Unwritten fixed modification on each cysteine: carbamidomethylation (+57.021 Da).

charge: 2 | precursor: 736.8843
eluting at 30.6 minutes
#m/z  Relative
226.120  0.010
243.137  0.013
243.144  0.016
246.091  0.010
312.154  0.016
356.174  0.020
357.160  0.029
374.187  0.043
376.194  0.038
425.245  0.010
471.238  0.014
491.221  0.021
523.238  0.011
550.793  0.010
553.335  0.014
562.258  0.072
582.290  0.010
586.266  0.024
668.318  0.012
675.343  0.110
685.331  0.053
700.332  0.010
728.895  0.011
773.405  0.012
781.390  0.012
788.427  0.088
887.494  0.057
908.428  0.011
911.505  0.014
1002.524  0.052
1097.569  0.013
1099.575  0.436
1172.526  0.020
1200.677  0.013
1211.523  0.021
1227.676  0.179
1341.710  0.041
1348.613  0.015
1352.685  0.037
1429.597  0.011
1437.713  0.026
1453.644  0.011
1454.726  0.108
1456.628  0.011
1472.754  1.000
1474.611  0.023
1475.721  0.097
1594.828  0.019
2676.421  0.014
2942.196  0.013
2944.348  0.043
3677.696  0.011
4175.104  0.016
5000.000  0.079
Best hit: MNKPDVIIADGSGR, near certain, 99%
Elemental formula: C61H105N19O21S | Error: +5.9 ppm | Explained intensity: 77% | Observed mass: 1471.754 Da
What each peak is: 376.194 [y4+], 491.221 [y5+], 562.258 [y6+], 675.343 [y7+], 788.427 [y8+], 887.494 [y9+], 1002.524 [y10+], 1099.575 [y11+], 1227.676 [y12+], 1341.710 [y13+], 246.091 [b2+], 374.187 [b3+], 471.238 [b4+], 586.266 [b5+], 685.331 [b6+], 911.505 [b8+], 1097.569 [b10+], 356.174 [b3-H2O+], 357.160 [b3-NH3+], 781.390 [b7-NH3+], 1472.754 [precursor+], 243.144 [int NK], 312.154 [int PDV]

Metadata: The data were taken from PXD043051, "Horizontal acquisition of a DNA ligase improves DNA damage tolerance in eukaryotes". Sample source (organism): Adineta vaga. enzyme=trypsin. The instrument used was timsTOF Pro.